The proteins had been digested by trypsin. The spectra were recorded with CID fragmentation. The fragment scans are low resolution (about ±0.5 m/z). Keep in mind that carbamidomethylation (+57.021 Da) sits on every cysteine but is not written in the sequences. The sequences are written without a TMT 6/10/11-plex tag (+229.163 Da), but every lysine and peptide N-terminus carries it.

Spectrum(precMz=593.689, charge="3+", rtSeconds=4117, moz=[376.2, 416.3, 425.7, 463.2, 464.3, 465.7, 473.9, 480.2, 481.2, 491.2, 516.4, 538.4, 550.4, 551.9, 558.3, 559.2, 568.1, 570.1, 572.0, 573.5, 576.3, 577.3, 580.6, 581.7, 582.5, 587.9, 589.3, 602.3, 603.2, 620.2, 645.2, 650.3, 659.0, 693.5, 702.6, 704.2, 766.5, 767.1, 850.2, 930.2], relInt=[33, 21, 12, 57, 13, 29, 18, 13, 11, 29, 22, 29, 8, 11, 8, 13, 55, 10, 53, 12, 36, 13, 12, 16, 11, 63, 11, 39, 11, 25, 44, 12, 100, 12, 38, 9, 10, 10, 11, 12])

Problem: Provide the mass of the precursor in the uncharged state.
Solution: First m/z − 1.00728, then × 3: 1778.045 Da.

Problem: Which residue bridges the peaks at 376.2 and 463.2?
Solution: The separation is 87.0, consistent with serine (S) at residue mass 87.0.

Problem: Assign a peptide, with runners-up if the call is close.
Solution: HIPQLQEQLSK [0.99]

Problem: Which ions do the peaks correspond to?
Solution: y1 (376.2) | y2 (463.2) | y3 (576.3) | b2 (480.2) | b6(2+) (473.9) | b7(2+) (538.4) | b9(2+) (659.0) | b10(2+) (702.6) | y3-18 (558.3) | b10-18(2+) (693.5) | b3-18 or y3-17 (559.2) | b8(2+) or y8(2+) (602.3) | prec-18(3+) (587.9) | y2 M+1 (464.3)